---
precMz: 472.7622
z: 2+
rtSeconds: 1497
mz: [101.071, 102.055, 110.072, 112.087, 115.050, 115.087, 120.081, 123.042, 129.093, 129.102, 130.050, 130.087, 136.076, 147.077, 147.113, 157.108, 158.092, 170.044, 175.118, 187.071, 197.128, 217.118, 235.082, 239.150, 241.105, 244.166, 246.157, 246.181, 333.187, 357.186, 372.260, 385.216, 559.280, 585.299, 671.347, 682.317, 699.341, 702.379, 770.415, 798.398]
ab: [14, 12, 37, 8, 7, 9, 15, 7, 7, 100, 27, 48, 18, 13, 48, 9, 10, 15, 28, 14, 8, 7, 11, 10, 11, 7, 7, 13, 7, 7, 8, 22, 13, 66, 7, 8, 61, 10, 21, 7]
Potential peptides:
1) RAEIDNVK (98%)
Mass error: +1.2 ppm; Protein: Keratin, type II cytoskeletal 5 (KRT5, P13647); Position in protein: 397-404; Protein's organism: Homo sapiens; Measured neutral mass: 943.510 Da; Specificity: one end was not made by the enzyme; Order not fixed by the main ion series: R1-E3, I4-D5
Explained peaks: 102.06 is E immonium | 112.09 is R-NH3 immonium | 129.10 is y1-H2O | 130.09 is y1-NH3 | 147.11 is y1 | 246.18 is y2 | 357.19 is b3 | 585.30 is b5 | 671.35 is a6 | 682.32 is b6-NH3 | 699.34 is b6

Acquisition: This one is from Arabidopsis thaliana. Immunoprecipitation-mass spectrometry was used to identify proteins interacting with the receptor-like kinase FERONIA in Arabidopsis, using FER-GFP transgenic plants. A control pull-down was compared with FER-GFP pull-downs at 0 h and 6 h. Recorded for this sample: genotype: FER-GFP transgenic; treatment: FER-GFP pull-down. The enzyme used for digestion was trypsin. Instrument = Q Exactive Plus; fragmentation = HCD.